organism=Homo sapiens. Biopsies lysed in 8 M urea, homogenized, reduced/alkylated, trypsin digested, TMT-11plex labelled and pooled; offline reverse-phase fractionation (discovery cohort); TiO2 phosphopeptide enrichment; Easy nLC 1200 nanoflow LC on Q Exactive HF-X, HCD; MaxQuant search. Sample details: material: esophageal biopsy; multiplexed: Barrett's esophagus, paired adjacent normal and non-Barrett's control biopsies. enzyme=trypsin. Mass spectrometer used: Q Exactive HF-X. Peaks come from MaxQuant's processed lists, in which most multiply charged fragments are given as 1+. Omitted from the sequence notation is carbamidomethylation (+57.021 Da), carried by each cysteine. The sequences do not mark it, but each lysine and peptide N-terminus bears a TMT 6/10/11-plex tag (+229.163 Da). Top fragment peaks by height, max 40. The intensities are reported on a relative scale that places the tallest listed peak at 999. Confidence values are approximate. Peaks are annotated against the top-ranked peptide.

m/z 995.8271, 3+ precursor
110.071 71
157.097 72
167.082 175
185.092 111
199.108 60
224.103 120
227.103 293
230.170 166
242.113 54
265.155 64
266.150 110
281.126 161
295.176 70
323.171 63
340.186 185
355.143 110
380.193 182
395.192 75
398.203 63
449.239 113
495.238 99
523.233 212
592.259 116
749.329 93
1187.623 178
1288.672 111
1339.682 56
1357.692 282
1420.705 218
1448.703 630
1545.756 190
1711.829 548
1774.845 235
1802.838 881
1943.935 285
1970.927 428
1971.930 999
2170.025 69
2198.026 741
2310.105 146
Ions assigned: [(110.071, "Imm-H"), (224.103, "internal GPS-H2O"), (230.170, "cleaved tag"), (242.113, "internal GPS"), (265.155, "y2"), (266.150, "internal PAP"), (340.186, "internal PEL"), (355.143, "internal CPP"), (395.192, "internal PAPE"), (449.239, "y4"), (523.233, "internal PPCPA"), (592.259, "b3"), (1187.623, "b6"), (1288.672, "b7"), (1420.705, "a8"), (1448.703, "b8"), (1545.756, "b9"), (1774.845, "a11"), (1802.838, "b11"), (1970.927, "b13"), (1971.930, "b13 M+1"), (2310.105, "b16")]
Best hit: SCDKTHTCPPCPAPELLGGPSVF
Probability: 0.90
PTMs: only the fixed ones | Theoretical neutral mass: 2984.4600 Da | Precursor error: -0.2 ppm | Explained intensity: 61% | Measured neutral mass: 2984.459 Da